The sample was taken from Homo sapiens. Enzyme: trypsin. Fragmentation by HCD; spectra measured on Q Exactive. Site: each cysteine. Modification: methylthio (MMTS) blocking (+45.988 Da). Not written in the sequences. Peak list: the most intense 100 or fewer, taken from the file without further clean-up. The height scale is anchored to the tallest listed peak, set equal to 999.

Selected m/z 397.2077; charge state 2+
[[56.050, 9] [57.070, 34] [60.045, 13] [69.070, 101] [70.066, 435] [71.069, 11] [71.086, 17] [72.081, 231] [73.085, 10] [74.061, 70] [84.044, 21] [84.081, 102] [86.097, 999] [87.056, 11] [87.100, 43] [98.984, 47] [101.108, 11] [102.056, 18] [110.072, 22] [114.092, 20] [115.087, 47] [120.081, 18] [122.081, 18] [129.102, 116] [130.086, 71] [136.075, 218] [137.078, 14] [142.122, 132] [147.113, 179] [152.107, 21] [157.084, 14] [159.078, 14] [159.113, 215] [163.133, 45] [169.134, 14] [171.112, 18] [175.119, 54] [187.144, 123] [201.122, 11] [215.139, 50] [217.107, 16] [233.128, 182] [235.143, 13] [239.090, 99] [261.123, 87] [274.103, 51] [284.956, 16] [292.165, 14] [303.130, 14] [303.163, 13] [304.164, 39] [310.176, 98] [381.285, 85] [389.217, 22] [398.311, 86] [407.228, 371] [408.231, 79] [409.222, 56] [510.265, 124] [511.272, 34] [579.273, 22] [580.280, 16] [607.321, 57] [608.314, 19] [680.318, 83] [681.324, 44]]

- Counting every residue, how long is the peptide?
  7 residues long.

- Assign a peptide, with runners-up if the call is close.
  1. ITGDPYK	0.98

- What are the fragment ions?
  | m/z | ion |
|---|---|
| 86.097 | imm(L/I) |
| 70.066 | imm(P) |
| 407.228 | y3 |
| 136.075 | imm(Y) |
| 233.128 | PY-CO internal |
| 147.113 | y1 |
| 187.144 | a2 |
| 129.102 | y1-H2O |
| 84.081 | imm(K-NH3) |
| 310.176 | y2 |
| 261.123 | PY internal |
| 680.318 | y6 |
| 408.231 | y3 13C |
| 130.086 | y1-NH3 |
| 74.061 | imm(T) |
| 274.103 | TGD internal |
| 215.139 | b2 |
| 681.324 | y6 13C |
| 87.100 | imm(L/I) 13C |
| 579.273 | y5 |
| 389.217 | y3-H2O |
| 580.280 | y5 13C |
| 292.165 | y2-H2O |
| 137.078 | imm(Y) 13C |
| 159.078 | TG internal |
| 101.108 | imm(K) |
| 71.069 | imm(P) 13C |

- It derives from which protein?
  Far upstream element-binding protein 1 (FUBP1, Q96AE4), residues 237 to 243.

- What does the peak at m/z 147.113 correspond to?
  m/z 147.113 is identified as y1, representing the last residue (K), charge 1+.

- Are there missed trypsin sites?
  Missed cleavages: none.